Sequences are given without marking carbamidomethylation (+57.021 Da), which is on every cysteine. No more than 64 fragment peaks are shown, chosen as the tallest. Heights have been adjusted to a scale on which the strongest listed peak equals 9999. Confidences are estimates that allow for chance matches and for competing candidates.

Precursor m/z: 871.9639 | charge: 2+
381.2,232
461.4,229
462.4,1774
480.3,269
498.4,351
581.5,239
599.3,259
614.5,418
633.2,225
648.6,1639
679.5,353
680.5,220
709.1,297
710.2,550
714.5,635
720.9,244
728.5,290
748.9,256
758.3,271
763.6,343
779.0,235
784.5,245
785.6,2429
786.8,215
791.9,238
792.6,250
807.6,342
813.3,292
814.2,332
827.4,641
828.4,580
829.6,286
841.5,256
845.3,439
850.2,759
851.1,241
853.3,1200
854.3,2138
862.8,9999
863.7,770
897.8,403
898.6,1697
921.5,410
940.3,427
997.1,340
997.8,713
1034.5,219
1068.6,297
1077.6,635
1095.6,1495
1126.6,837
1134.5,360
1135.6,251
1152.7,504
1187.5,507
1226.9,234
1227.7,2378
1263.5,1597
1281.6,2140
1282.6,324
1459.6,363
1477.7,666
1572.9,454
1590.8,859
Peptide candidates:
#1 EGETVTEVIHGEPVIK[Label:13C(6)], probability 99%
Calculated mass: 1741.9194 Da
Cleavages seen: 13 of 15
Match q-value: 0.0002
Species: Mus musculus
Precursor neutral mass: 1741.913 Da
Residues whose order the peaks leave open: T4-V5, P13-V14
Fragment matches: 462.4 [y4]; 648.6 [y6 +GE]; 785.6 [y7 +H]; 898.6 [y8 +I]; 997.8 [y9 +V]; 1126.6 [y10 +E]; 1227.7 [y11 +T]; 614.5 [y11^2]; 714.5 [y13^2 +TV]; 779.0 [y14^2 +E]; 807.6 [y15^2 +G]; 845.3 [b8]; 1095.6 [b10 +IH]; 1152.7 [b11 +G]; 1281.6 [b12 +E]; 1477.7 [b14 +PV]; 1590.8 [b15 +I]; 498.4 [b5-18]; 599.3 [b6-18]; 728.5 [b7-18]; 827.4 [b8-18]; 940.3 [b9-18]; 1077.6 [b10-18]; 1134.5 [b11-18]; 1263.5 [b12-18]; 1459.6 [b14-18]; 1572.9 [b15-18]; 862.8 [prec-18^2]; 1135.6 [b11-18+i]; 1282.6 [b12+i]

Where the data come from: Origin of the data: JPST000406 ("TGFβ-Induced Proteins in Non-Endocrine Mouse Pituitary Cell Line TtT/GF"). The analysed material came from Mus musculus. The study asks which proteins are induced by TGFβ in the mouse pituitary cell line TtT/GF, which has folliculostellate and pericyte-like properties. SILAC was used: vehicle-treated cells in light medium were mixed with heavy-labelled cells treated with TGFβ or with the TGFβ receptor I inhibitor SB431542, in three experiments, with fractionated samples measured twice. The sample: strain: TtT/GF; material: cultured cells; silac mix: vehicle (light) and TGFβ (heavy); fraction: fraction 3. Digested with trypsin. The data come from LTQ Orbitrap. Fragment tolerance: 0.5 m/z.